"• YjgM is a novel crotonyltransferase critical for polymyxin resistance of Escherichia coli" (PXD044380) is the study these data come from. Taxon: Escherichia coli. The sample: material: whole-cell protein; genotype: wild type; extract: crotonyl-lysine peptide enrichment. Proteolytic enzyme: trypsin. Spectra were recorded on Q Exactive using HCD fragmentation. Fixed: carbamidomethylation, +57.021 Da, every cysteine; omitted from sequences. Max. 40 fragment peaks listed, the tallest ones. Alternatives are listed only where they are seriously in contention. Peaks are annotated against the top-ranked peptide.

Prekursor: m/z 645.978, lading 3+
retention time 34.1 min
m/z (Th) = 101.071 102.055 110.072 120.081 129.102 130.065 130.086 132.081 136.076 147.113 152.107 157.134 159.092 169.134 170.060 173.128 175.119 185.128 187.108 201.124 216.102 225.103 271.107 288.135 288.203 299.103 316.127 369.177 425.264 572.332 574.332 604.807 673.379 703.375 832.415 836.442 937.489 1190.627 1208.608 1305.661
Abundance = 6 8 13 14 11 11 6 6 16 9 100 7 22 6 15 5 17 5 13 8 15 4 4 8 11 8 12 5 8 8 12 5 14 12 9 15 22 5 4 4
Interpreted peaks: 175.12 y1; 288.20 y2; 425.26 y3; 572.33 y4; 673.38 y5; 836.44 y6; 937.49 y7; 1190.63 y9; 1305.66 y10; 316.13 b2; 288.14 a2; 369.18 internal-DGK[Crotonyl]; 102.06 immonium E; 110.07 immonium H; 120.08 immonium F; 136.08 immonium Y; 159.09 immonium W
Interpretation: WEVSEDGK[Crotonyl]TYTFHLR - confident, 99%
Mods: crotonylation on K8
Elemental formula: C89H126N22O27
Calculated monoisotopic mass: 1934.9163 Da
Explained intensity: 42%
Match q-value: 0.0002
Protein's organism: Escherichia coli
Neutral mass: 1934.912 Da
Residues the ladder does not order: W1-E2, V3-E5, G7-K8